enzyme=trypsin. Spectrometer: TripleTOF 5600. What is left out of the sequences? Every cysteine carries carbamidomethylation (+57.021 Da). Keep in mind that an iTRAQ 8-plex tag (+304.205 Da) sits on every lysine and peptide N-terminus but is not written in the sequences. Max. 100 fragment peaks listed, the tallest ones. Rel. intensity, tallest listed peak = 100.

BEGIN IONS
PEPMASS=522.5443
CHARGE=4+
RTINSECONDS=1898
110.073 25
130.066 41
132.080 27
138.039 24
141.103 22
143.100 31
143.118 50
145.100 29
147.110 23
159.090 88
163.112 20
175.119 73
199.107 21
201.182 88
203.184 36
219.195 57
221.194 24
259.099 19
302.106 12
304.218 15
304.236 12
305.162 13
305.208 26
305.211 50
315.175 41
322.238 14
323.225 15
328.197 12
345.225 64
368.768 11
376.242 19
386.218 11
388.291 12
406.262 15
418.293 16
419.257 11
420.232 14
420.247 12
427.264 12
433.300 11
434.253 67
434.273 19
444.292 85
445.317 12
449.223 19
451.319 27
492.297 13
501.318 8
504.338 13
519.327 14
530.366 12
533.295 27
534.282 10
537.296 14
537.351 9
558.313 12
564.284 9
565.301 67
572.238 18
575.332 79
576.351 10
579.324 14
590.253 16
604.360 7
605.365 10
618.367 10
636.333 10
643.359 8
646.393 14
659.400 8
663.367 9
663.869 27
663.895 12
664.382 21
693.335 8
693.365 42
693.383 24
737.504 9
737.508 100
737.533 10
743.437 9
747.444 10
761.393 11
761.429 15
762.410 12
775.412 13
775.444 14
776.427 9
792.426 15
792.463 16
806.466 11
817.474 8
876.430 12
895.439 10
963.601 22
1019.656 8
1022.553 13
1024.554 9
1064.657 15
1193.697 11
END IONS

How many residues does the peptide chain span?
12 amino acid residues.

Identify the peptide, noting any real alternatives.
KPETFDWMVGIR
Chance of being right: 99%

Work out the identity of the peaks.
m/z 159.090: imm W
m/z 175.119: y1
m/z 305.211: tag ion
m/z 328.197: y3-17
m/z 345.225: y3
m/z 427.264: y4-17
m/z 444.292: y4
m/z 558.313: y5-17
m/z 575.332: y5
m/z 663.869: b6(2+)
m/z 737.508: b1
m/z 876.430: y7
m/z 963.601: b3
m/z 1064.657: b4
m/z 1193.697: b5-18

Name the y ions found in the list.
y1, y3, y4, y5 and y7.